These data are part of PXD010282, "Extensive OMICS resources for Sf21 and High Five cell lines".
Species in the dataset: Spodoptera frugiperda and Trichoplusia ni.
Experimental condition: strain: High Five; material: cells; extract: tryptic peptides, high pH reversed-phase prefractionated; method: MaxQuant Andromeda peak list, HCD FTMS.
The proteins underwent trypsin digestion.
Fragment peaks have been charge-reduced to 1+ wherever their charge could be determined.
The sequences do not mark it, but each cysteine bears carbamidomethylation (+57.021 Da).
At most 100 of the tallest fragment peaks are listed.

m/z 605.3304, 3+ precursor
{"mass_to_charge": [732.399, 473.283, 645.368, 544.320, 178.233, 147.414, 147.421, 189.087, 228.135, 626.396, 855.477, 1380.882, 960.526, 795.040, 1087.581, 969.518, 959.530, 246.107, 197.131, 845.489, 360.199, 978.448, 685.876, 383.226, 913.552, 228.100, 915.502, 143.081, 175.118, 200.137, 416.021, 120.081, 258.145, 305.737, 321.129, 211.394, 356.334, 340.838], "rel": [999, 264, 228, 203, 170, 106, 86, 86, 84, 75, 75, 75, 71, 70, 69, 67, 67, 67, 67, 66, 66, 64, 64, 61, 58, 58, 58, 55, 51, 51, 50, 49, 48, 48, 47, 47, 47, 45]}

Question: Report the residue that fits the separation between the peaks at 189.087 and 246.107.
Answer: They sit 57.020 apart, and that matches glycine (G) (residue mass 57.021).

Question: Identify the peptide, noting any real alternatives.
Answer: STGVSPVVQNISTAIANR
Estimated confidence: high, 99%

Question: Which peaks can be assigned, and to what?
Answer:
ion	m/z
y1	175.118
b2	189.087
int PV	197.131
int VQ-CO	200.137
b3-H2O	228.100
int VQ	228.135
b3	246.107
int TGV	258.145
y3	360.199
int VSPV	383.226
y4	473.283
y5	544.320
y6	645.368
y7	732.399
y8	845.489
y9	959.530
y9 iso1	960.526
y10	1087.581

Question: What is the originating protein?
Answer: Uncharacterized protein LOC113507976 isoform X1 (LOC113508842, A0A7E5X5M6, Trichoplusia ni), residues 159 to 176 (other genes whose proteins hold it: 1).

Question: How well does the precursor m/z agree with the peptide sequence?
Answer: The expected m/z is 605.3304, making the error 0.0 ppm.

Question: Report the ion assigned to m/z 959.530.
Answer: m/z 959.530, ion y9, the last 9 residues (NISTAIANR), charge 1+.

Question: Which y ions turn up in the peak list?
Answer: y1, y3, y4, y5, y6, y7, y8, y9 and y10.